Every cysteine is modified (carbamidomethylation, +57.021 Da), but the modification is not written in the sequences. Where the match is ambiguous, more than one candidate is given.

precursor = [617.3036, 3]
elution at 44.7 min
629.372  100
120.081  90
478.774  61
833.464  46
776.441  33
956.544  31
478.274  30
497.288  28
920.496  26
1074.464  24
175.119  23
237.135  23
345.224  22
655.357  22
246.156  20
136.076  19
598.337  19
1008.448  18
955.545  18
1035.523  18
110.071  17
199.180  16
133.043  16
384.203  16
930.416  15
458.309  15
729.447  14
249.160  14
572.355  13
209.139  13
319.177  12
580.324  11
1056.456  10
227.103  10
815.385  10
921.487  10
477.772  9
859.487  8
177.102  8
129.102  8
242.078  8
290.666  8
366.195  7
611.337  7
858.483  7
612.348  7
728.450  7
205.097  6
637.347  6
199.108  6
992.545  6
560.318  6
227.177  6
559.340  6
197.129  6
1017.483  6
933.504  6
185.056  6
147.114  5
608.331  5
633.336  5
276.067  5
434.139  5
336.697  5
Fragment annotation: 175.119 y1; 246.156 y2; 345.224 y3; 458.309 y4; 572.355 y5; 629.372 y6; 776.441 y7; 833.464 y8; 920.496 y9; 1035.523 y10; 237.135 b2; 384.203 b3; 497.288 b4; 598.337 b5; 655.357 b6; 815.385 b7; 930.416 b8; 1074.464 b10; 612.348 y6-NH3; 366.195 b3-H2O; 580.324 b5-H2O; 290.666 b5-H2O²⁺; 637.347 b6-H2O; 319.177 b6-H2O²⁺; 1056.456 b10-H2O; 209.139 a2; 177.102 int. GF-CO; 205.097 int. GF; 276.067 int. CD; 110.071 immonium H; 120.081 immonium F; 133.043 immonium C(cam)
Proposed sequence: HVFITGCDSGFGNLVAR
Assignment confidence: high
Runners-up: nothing close
Mods: only the fixed ones
Mass error: -2.8 ppm
Share of listed intensity explained: 65%
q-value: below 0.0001
Protein's organism: Scophthalmus maximus
Precursor neutral mass: 1848.889 Da
Residues the ladder does not order: H1-V2

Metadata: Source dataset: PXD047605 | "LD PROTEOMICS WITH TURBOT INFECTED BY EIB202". Sample origin: Scophthalmus maximus. Conditions of this sample: material: liver lipid droplets; time: 48 hours post-injection; treatment: PBS injection (control). The digest was prepared with trypsin. The instrument in this experiment was Q Exactive HF; ions were fragmented by HCD.